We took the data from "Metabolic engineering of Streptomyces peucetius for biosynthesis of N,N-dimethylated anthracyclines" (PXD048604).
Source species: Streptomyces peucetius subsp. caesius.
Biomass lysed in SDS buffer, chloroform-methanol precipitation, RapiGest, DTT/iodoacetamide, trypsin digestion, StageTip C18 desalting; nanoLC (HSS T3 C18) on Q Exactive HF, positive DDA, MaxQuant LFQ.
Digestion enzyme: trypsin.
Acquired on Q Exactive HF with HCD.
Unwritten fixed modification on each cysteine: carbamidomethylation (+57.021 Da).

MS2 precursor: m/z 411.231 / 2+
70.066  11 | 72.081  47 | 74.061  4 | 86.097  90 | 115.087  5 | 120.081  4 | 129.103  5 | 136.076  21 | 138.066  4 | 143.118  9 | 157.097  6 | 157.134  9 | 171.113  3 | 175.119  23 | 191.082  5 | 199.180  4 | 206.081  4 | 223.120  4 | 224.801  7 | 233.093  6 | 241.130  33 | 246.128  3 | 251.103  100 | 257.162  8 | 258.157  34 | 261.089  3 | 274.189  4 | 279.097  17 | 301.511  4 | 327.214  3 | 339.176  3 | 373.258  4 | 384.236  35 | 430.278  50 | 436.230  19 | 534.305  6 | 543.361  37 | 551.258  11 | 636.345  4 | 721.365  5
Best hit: DYLGVVR
Probability correct: 0.99
PTMs: none
Elemental formula: C37H60N10O11
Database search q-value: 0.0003
Precursor neutral mass: 820.447 Da
Annotated peaks: 251.103 [a2], 86.097 [immonium L/I], 430.278 [y4], 72.081 [immonium V], 543.361 [y5], 175.119 [y1], 136.076 [immonium Y], 279.097 [b2], 143.118 [int. LG-28], 257.162 [y2-17], 157.097 [int. GV], 129.103 [int. GV-28], 274.189 [y2], 373.258 [y3], 261.089 [b2-18], 171.113 [int. LG]